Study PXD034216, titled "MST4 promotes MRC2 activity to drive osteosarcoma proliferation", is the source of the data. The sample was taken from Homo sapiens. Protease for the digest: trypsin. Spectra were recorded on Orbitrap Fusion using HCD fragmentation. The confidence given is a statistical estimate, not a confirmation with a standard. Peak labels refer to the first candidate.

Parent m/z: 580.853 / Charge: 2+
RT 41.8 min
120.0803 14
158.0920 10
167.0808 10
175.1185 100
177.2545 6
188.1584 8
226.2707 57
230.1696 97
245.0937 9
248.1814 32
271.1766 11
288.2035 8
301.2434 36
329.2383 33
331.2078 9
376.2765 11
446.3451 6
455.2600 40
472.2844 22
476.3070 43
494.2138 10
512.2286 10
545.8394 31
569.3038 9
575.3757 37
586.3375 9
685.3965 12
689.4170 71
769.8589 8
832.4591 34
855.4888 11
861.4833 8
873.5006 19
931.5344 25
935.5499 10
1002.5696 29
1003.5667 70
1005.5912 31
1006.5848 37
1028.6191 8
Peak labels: 175.1185 -> y1 +R | 288.2035 -> y2 +L | 472.2844 -> y4 +PS | 586.3375 -> y5 +N | 685.3965 -> y6 +V | 832.4591 -> y7 +F | 329.2383 -> b1 +[TMT6plex]-V | 476.3070 -> b2 +F | 575.3757 -> b3 +V | 689.4170 -> b4 +N | 873.5006 -> b6 +PS | 158.0920 -> y1-NH3 | 271.1766 -> y2-NH3 | 455.2600 -> y4-NH3 | 569.3038 -> y5-NH3 | 855.4888 -> b6-H2O | 301.2434 -> a1 | 120.0803 -> F immonium | 230.1696 -> whole tag
Top hit: [TMT6plex]-VFVNPSLR, probability 99%
Modifications: a TMT 6/10/11-plex tag on the N-terminus | Chemical formula: C51[13C]4H90N13[15N]O13 | Explained intensity: 59% | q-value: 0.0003 | Protein's organism: Homo sapiens | Observed mass: 1159.691 Da | Residues whose order the peaks leave open: P5-S6